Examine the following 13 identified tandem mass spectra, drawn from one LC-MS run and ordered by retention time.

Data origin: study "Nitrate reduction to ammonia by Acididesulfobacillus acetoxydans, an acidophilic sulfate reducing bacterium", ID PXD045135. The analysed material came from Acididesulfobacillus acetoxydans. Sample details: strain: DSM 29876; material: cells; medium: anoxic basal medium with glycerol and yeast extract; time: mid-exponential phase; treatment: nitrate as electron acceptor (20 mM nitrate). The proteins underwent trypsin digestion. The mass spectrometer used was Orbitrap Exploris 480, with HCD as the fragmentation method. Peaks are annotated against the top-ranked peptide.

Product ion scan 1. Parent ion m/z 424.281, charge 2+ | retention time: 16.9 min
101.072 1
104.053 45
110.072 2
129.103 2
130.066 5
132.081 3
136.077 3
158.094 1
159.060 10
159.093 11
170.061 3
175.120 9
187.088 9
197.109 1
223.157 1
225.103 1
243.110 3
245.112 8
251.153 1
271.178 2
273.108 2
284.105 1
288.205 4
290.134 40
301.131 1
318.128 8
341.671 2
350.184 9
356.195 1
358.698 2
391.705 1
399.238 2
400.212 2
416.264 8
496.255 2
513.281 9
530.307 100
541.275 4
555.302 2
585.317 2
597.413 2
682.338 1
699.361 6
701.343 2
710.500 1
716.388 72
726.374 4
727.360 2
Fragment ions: y(1) 175.120, y(5) 597.413, y(6) 710.500, b(2) 251.153, y(1)-NH3 158.094, a(2) 223.157, imm(H) 110.072
ID: HLVLLPR
Conf.: fairly high
Calculated mass: 846.5440 Da
Explained intensity: 5%
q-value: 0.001
Measured neutral mass: 846.547 Da

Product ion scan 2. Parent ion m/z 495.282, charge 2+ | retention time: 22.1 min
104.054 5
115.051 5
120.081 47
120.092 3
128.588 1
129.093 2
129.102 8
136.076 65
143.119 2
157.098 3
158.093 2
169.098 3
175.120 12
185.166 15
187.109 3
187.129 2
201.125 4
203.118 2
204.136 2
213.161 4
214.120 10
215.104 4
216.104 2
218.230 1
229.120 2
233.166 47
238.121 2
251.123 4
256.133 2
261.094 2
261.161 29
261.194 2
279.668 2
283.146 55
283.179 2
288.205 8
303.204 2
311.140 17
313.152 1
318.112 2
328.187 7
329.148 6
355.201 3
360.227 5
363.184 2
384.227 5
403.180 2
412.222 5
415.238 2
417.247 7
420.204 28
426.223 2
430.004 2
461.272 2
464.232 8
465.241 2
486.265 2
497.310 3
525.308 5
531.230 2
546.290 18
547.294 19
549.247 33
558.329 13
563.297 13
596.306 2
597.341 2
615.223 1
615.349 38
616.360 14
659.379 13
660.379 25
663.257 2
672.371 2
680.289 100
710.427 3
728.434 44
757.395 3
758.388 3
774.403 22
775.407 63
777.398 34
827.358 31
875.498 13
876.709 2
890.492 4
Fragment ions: y(1) 175.120, y(3) 363.184, y(4) 464.232, y(5) 563.297, y(7) 777.398, y(8) 890.492, b(2) 213.161, b(3) 328.187, y(1)-NH3 158.093, a(2) 185.166, imm(M) 104.054
ID: VLDVVTMGR
Conf.: fairly high
Calculated mass: 988.5376 Da
Explained intensity: 11%
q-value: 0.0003
Measured neutral mass: 988.549 Da
Probable second peptide in the scan: GGVDLEELR/2 at m/z 494.26, with b(2) 115.051, b(3) 214.120, y(2) 288.205, b(4) 329.148, y(3) 417.247, y(4) 546.290, y(5) 659.379, y(6) 774.403

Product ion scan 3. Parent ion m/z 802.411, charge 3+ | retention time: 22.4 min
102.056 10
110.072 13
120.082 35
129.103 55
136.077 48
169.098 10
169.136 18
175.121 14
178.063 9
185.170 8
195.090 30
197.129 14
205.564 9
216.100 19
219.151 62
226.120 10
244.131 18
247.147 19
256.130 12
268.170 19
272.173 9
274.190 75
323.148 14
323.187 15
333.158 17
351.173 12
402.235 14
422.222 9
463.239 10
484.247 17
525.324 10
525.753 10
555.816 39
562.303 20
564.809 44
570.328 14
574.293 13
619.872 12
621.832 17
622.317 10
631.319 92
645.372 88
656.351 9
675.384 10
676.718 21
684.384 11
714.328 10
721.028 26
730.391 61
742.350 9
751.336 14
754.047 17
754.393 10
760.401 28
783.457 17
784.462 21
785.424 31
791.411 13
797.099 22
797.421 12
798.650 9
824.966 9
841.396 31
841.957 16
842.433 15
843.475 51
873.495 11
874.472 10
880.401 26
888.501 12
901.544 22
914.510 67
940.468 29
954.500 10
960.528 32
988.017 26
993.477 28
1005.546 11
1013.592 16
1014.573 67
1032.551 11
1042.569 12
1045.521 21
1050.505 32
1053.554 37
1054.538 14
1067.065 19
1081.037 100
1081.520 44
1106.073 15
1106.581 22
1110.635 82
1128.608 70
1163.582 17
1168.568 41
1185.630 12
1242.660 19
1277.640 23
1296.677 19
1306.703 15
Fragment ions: y(6) 645.372, y(6)++ 323.187, y(7) 760.401, y(8) 873.495, y(9) 960.528, y(11) 1128.608, y(11)++ 564.809, y(12) 1242.660, y(12)++ 621.832, y(21)++ 1106.073, b(2) 195.090, b(3) 323.148, b(4) 422.222, b(7) 751.336, b(8) 880.401, b(9) 993.477, b(10) 1050.505, b(10)++ 525.753, b(11) 1163.582, b(12) 1277.640, y(1)-H2O 129.103, int PAS 256.130, int PASLD 484.247, imm(E) 102.056, imm(H) 110.072, y(21)++ 13C 1106.581
ID: GHQVEAEELGLNPASLDPSSARK
Conf.: high
Calculated mass: 2404.1983 Da
Explained intensity: 27%
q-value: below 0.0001
Measured neutral mass: 2404.211 Da
Probable second peptide in the scan: GGTYPEHVVIDKPVALVGQGDVR/3 at m/z 802.77, with y(1) 175.121, b(3) 216.100, y(2) 274.190, y(6) 631.319, y(7) 730.391, b(8) 841.396, y(8) 843.475, y(9) 914.510, b(9) 940.468, b(10) 1053.554, y(11) 1110.635, b(12) 1296.677

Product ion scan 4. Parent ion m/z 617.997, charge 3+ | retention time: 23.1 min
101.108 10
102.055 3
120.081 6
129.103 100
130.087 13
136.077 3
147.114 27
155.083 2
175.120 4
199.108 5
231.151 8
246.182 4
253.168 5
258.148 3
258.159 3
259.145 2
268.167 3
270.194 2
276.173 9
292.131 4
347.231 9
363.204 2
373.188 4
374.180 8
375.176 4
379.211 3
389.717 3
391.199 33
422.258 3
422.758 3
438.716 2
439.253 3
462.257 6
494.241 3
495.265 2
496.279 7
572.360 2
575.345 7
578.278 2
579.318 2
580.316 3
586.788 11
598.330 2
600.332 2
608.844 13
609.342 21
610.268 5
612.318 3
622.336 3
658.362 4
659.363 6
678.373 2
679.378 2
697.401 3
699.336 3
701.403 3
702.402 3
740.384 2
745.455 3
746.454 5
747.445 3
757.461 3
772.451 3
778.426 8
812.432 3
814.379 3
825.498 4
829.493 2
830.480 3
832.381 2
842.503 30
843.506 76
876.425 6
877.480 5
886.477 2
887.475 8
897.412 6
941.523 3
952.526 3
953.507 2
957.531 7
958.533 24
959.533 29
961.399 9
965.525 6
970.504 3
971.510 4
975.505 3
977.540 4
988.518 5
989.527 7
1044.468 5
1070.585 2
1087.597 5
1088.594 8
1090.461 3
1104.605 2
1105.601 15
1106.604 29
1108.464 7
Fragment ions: y(1) 175.120, y(3) 379.211, y(4) 494.241, y(5) 622.336, y(7) 778.426, y(7)++ 389.717, y(8)++ 439.253, y(10) 1105.601, b(8) 876.425, b(8)++ 438.716, b(9) 975.505, y(9)-NH3 959.533, y(10)-H2O 1087.597, y(10)-NH3 1088.594, precursor-NH3+++ 612.318, imm(K) 101.108, imm(E) 102.055, imm(F) 120.081, imm(Y) 136.077
ID: AADRYGIEVVGVKDGFR
Conf.: high
Calculated mass: 1850.9639 Da
Explained intensity: 16%
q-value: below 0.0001
Measured neutral mass: 1850.969 Da
Probable second peptide in the scan: KFDPGILDTVK/2 at m/z 616.85, with y(1) 147.114, y(2) 246.182, b(2) 276.173, y(3) 347.231, b(3) 391.199, y(4) 462.257, y(5) 575.345, b(6) 658.362, y(7) 745.455, y(8) 842.503, b(8) 886.477, y(9) 957.531, y(10) 1104.605

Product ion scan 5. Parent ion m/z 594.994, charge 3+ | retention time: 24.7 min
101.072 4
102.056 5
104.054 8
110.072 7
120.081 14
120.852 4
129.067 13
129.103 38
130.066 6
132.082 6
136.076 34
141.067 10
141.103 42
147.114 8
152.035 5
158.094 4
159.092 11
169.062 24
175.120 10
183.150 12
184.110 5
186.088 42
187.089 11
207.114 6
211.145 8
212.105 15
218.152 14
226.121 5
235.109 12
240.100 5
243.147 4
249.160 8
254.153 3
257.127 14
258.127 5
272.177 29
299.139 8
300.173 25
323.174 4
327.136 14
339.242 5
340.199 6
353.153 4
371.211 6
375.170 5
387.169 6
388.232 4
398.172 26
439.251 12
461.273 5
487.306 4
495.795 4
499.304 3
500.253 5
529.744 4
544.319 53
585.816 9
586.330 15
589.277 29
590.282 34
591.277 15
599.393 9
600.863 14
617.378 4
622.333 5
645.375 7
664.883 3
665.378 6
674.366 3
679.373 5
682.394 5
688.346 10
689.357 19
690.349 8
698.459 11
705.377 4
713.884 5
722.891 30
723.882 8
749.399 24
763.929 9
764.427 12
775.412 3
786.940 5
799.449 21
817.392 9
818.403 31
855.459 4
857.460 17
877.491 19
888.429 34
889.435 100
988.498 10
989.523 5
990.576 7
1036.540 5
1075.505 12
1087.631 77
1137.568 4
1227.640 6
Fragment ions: y(1) 175.120, y(2) 272.177, y(4) 499.304, y(5) 586.330, y(6) 749.399, y(7) 877.491, y(7)++ 439.251, y(8) 990.576, y(8)++ 495.795, y(9) 1087.631, y(9)++ 544.319, y(10)++ 600.863, y(11)++ 682.394, y(12)++ 763.929, y(13)++ 799.449, b(2) 186.088, b(3) 257.127, b(2)-NH3 169.062, b(3)-NH3 240.100, b(8)-NH3 889.435, a(2) 158.094, int PIK 339.242, int AYY 398.172, imm(Q) 101.072, imm(Y) 136.076, y(12)++ 13C 764.427
ID: GQAYYIPIKYSQVPR
Conf.: high
Calculated mass: 1781.9465 Da
Explained intensity: 43%
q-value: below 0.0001
Measured neutral mass: 1781.960 Da
Probable second peptide in the scan: IWAEVPMGER/2 at m/z 594.30, with b(2) 300.173, b(3) 371.211, b(4) 500.253, y(5) 589.277, y(6) 688.346, y(7) 817.392, y(8) 888.429

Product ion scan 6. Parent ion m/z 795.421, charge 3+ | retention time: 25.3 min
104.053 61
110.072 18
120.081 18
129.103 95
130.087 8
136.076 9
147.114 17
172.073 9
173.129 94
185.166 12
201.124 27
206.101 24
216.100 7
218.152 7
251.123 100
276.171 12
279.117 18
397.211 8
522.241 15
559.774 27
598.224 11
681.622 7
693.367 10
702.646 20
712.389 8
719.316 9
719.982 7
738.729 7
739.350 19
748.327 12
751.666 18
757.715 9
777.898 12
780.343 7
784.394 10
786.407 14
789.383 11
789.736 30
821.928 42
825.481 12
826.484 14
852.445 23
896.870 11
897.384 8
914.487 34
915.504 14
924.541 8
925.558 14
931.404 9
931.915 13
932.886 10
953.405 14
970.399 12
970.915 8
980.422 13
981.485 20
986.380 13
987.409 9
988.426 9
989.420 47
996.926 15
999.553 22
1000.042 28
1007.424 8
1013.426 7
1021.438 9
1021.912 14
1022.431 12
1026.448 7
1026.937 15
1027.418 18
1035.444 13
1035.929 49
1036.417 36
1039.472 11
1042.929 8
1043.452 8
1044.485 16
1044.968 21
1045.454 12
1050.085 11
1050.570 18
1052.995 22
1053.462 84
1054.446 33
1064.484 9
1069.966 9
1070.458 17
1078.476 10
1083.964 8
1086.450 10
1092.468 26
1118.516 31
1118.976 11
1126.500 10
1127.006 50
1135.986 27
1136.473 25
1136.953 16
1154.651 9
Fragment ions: y(6) 739.350, y(7) 852.445, y(8) 981.485, y(9)++ 559.774, y(14)++ 821.928, y(16)++ 914.487, y(18)++ 999.553, b(2) 172.073, b(14)-H2O++ 693.367, precursor-NH3+++ 789.736, imm(H) 110.072, imm(F) 120.081
ID: NGNTGIGKPEGLKHELSGFWSR
Conf.: fairly high
Calculated mass: 2383.2033 Da
Explained intensity: 14%
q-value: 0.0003
Measured neutral mass: 2383.241 Da
Probable second peptide in the scan: YGTNTQVLTTLSYK/2 at m/z 794.92, with y(1) 147.114, y(3) 397.211, y(6) 712.389, y(7) 825.481, y(8) 924.541

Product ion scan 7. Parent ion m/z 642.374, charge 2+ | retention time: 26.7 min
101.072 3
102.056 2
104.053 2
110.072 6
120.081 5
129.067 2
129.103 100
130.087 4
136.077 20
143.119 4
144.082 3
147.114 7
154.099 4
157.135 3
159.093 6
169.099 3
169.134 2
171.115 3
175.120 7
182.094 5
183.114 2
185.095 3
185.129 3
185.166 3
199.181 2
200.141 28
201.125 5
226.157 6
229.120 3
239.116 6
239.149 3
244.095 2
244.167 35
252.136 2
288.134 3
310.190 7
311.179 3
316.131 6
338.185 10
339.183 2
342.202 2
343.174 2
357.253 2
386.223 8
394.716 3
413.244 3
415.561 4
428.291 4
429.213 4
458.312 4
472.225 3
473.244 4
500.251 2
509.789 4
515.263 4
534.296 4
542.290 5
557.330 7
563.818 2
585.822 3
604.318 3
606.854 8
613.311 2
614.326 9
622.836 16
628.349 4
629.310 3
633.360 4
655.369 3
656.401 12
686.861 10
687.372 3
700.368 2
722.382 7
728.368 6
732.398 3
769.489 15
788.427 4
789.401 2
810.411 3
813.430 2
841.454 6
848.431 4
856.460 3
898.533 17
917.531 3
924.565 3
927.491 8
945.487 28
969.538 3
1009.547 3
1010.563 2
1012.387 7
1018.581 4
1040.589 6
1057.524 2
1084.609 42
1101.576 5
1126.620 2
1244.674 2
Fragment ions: y(1) 147.114, y(2) 244.167, y(3) 357.253, y(4) 428.291, y(5) 557.330, y(6) 656.401, y(7) 769.489, y(8) 898.533, y(9) 1084.609, y(10)++ 606.854, b(2) 200.141, b(3) 386.223, b(4) 515.263, b(5) 628.349, b(7) 856.460, b(8) 927.491, b(9) 1040.589, y(1)-H2O 129.103, y(1)-NH3 130.087, y(2)-H2O 226.157, y(9)-NH3++ 534.296, b(2)-NH3 183.114, precursor-H2O++ 633.360, int ELV 342.202, int LVEA 413.244, int WEL 429.213, imm(E) 102.056, imm(W) 159.093
ID: AKWELVEALPK
Conf.: high
Calculated mass: 1282.7285 Da
Explained intensity: 52%
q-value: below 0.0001
Measured neutral mass: 1282.733 Da

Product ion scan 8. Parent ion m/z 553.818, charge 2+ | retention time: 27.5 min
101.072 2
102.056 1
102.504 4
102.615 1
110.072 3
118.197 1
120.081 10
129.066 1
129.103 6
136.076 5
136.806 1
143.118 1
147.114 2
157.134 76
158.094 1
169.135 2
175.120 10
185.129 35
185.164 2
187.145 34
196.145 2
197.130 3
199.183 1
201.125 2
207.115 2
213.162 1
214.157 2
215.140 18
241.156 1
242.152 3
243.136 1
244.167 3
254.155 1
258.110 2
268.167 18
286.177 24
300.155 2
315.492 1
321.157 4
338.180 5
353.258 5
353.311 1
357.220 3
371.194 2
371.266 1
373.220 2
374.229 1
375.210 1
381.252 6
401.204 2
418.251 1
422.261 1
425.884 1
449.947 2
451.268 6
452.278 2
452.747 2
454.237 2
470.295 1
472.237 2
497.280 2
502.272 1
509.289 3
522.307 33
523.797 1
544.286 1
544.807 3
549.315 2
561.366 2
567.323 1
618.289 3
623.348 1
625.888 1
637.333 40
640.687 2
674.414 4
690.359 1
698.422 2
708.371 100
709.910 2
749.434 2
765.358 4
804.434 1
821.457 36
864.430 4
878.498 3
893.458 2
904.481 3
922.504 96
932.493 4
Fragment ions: y(1) 175.120, y(2) 338.180, y(3) 451.268, y(4) 522.307, y(5) 637.333, y(6) 708.371, y(7) 821.457, y(8) 922.504, b(2) 185.129, b(3) 286.177, b(5) 470.295, y(1)-NH3 158.094, y(2)-NH3 321.157, y(6)-H2O 690.359, y(7)-NH3 804.434, y(8)-H2O++ 452.747, y(9)-H2O++ 509.289, b(3)-H2O 268.167, b(4)-H2O 381.252, a(2) 157.134, precursor-H2O++ 544.807, int IT-CO 187.145, int IT-H2O 197.130, int IT 215.140, int ADA 258.110, int LAD 300.155, int LADA 371.194, int TLAD 401.204, imm(Y) 136.076
ID: AITLADAIYR
Conf.: high
Calculated mass: 1105.6132 Da
Explained intensity: 81%
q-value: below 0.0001
Measured neutral mass: 1105.621 Da

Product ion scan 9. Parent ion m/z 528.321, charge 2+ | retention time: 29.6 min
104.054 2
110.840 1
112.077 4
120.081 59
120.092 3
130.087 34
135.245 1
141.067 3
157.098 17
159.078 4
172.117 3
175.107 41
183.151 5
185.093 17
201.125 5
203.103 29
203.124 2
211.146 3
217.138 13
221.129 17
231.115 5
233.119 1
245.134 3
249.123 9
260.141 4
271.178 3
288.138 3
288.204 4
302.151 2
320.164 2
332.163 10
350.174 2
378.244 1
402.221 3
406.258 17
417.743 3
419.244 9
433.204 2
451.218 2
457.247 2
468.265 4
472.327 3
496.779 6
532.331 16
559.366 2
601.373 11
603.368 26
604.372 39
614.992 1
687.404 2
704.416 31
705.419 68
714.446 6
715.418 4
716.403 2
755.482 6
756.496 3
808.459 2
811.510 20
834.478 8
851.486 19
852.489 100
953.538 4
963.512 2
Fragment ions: y(4) 472.327, y(5) 601.373, y(7) 811.510, y(7)++ 406.258, b(2) 245.134, a(2) 217.138, imm(M) 104.054
ID: MIPLEVVVR
Conf.: fairly high
Calculated mass: 1054.6209 Da
Explained intensity: 9%
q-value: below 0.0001
Measured neutral mass: 1054.627 Da
Probable second peptide in the scan: TTFTALMLR/2 at m/z 527.29, with b(2) 203.103, y(2) 288.204, b(3) 350.174, y(3) 419.244, y(4) 532.331, y(5) 603.368, y(6) 704.416, y(7) 851.486

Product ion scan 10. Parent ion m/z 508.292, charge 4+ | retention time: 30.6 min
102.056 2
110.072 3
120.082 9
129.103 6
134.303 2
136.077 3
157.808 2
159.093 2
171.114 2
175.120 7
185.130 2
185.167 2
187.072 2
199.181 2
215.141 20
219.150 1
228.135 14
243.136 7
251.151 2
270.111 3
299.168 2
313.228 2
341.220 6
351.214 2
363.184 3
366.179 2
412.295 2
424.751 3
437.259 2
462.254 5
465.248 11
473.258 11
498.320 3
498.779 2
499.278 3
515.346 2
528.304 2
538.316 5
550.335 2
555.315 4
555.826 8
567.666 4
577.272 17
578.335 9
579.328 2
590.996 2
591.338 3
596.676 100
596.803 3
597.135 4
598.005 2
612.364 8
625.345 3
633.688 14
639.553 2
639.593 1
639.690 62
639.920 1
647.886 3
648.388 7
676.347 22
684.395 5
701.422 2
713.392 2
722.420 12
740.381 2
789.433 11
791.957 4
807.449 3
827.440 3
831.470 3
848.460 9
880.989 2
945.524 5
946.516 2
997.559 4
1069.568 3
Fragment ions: y(1) 175.120, y(4) 515.346, y(5) 701.422, y(5)++ 351.214, y(6)++ 424.751, y(8)++ 538.316, y(12)++ 722.420, y(14)+++ 567.666, y(15)+++ 596.676, y(16)+++ 639.690, b(2) 243.136, b(10) 1069.568, y(4)-NH3 498.320, y(5)-NH3 684.395, y(6)-NH3 831.470, y(13)-NH3++ 791.957, a(2) 215.141, int AV 171.114, int AL 185.130, imm(E) 102.056, imm(F) 120.082, imm(W) 159.093
ID: LESTRPTAVNLFWALRR
Conf.: high
Calculated mass: 2029.1221 Da
Explained intensity: 51%
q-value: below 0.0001
Measured neutral mass: 2029.139 Da
Probable second peptide in the scan: GGLLVDVGMR/2 at m/z 508.78, with b(3) 228.135, b(4) 341.220, y(3) 363.184, y(4) 462.254, b(6) 555.315, y(6) 676.347, y(7) 789.433

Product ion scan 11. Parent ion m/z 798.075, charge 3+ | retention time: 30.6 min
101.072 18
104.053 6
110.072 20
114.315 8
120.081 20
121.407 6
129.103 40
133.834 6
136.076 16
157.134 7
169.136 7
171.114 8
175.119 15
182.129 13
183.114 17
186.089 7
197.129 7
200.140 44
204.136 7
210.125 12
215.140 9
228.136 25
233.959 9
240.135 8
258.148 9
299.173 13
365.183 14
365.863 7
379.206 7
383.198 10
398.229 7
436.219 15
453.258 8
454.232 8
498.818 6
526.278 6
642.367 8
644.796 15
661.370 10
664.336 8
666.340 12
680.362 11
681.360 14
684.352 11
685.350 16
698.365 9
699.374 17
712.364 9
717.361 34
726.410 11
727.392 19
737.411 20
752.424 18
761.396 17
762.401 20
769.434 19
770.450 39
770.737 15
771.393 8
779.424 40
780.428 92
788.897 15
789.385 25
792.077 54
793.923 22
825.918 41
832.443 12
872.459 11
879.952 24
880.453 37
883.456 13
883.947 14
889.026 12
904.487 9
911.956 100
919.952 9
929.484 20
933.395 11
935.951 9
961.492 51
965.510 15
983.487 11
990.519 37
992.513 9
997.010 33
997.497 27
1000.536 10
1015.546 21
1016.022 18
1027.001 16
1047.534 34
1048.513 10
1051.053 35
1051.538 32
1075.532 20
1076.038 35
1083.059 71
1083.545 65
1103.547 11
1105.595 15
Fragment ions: y(1) 175.119, y(7) 997.497, y(12)++ 712.364, y(17)++ 911.956, y(18)++ 961.492, y(19)++ 997.010, y(20)++ 1047.534, y(21)++ 1083.059, b(2) 228.136, b(3) 299.173, y(12)-CH4SO++ 680.362, y(14)-NH3++ 788.897, y(17)-CH4SO++ 879.952, y(18)-CH4SO++ 929.484, y(21)-CH4SO++ 1051.053, b(2)-H2O 210.125, b(4)-NH3 383.198, b(5)-NH3 454.232, a(1) 101.072, a(2) 200.140, precursor-H2O+++ 792.077, imm(M) 104.053, imm(Y) 136.076, y(17)-CH4SO++ 13C 880.453
ID: QVATAVGDGAVAAVNAERYLM[Oxidation]NR
Conf.: fairly high
Calculated mass: 2391.1965 Da
Explained intensity: 35%
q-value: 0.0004
Measured neutral mass: 2391.203 Da

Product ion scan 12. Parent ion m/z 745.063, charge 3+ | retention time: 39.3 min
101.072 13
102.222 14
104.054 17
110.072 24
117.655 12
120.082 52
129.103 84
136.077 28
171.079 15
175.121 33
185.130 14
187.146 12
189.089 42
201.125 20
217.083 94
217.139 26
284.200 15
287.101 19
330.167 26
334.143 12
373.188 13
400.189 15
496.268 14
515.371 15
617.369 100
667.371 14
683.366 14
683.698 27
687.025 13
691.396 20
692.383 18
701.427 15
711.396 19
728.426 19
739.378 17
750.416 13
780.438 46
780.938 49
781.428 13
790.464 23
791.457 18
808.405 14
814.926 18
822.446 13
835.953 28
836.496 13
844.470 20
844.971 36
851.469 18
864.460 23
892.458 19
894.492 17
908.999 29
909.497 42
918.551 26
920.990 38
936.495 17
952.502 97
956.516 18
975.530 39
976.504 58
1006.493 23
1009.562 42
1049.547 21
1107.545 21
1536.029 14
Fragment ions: y(1) 175.121, y(6) 691.396, y(7) 790.464, y(8) 918.551, y(14)++ 780.438, y(15)++ 844.470, y(16)++ 908.999, y(17)++ 952.502, b(2) 217.083, b(3) 330.167, y(15)-NH3++ 835.953, a(2) 189.089, precursor-NH3+++ 739.378, imm(Q) 101.072, imm(F) 120.082, y(14)++ 13C 780.938, y(15)++ 13C 844.971, y(16)++ 13C 909.497
ID: SELSEQAEEQAIKVFAANLR
Conf.: fairly high
Calculated mass: 2232.1386 Da
Explained intensity: 39%
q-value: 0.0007
Measured neutral mass: 2232.167 Da

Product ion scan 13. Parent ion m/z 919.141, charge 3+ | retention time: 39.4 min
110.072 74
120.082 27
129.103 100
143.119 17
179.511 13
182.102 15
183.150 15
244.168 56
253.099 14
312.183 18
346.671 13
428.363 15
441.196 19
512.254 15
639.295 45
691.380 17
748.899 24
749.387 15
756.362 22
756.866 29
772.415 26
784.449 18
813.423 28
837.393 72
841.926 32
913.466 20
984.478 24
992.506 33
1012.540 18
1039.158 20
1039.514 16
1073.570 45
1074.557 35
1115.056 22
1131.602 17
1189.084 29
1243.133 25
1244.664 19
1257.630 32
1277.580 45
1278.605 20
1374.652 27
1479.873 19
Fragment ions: y(2) 244.168, y(6) 772.415, y(9) 1073.570, y(12) 1374.652, y(13)++ 756.362, y(22)++ 1257.630, b(10) 1131.602, b(12)++ 691.380, b(13)++ 748.899, b(14)++ 813.423, b(15)++ 841.926, b(18)++ 992.506, y(1)-H2O 129.103, precursor-NH3+++ 913.466, imm(H) 110.072, imm(F) 120.082, y(13)++ 13C 756.866
ID: KLGQELDLFSLHDEGPGFPFFHPK
Conf.: fairly high
Calculated mass: 2754.3806 Da
Explained intensity: 51%
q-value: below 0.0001
Measured neutral mass: 2754.401 Da